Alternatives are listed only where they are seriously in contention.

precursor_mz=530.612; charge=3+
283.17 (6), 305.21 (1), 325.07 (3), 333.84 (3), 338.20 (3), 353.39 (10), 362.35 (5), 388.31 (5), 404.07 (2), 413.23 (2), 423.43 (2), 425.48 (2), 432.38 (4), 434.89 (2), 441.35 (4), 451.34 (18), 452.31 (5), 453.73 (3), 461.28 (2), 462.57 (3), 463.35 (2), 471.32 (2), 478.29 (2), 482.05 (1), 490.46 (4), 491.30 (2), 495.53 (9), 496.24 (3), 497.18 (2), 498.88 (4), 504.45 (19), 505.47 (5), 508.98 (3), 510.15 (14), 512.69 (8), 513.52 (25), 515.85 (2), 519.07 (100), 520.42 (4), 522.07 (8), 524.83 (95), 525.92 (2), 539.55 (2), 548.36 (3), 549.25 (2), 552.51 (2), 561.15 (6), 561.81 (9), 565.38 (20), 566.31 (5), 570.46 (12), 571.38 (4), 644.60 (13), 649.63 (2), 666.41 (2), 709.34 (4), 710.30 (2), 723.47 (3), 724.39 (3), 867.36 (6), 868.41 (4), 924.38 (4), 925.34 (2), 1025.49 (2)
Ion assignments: 524.83 precursor-H2O+++ | 513.52 b11++ | 565.38 y2 | 504.45 b11-H2O++ | 451.34 y1 | 570.46 b12++ | 867.36 b9 | 452.31 y1 13C | 566.31 y2 13C | 441.35 y6++ | 709.34 b7 | 868.41 b9 13C | 924.38 b10 | 548.36 y2-NH3 | 723.47 y4 | 666.41 y3 | 710.30 b7 13C | 1025.49 b11 | 925.34 b10 13C
Possible identities:
1) VGNHTAEGTGTNK(tmtpro) 0.99
Elemental formula: C59[13C]7H109N19[15N]2O24; Calculated monoisotopic mass: 1588.8130 Da; Explained intensity: 46%; Bonds covered: 5 of 12; Observed mass: 1588.814 Da; Residues whose order the peaks leave open: V1-E7, G8-T9

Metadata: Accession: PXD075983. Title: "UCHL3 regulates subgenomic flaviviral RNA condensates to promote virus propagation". Biological source: Homo sapiens. Experimental condition: strain: HEK293; material: streptavidin pulldown of cell lysate; extract: biotinylated proteins (BASU proximity labelling, streptavidin enrichment); mixed conditions: ZIKV sfRNA-BoxB or control RNA motif, Zika virus or mock infection. Proteolysis: trypsin. MS/MS on Q Exactive HF, fragmentation by CID. Fragment masses are of low resolution, good to about 0.5 m/z.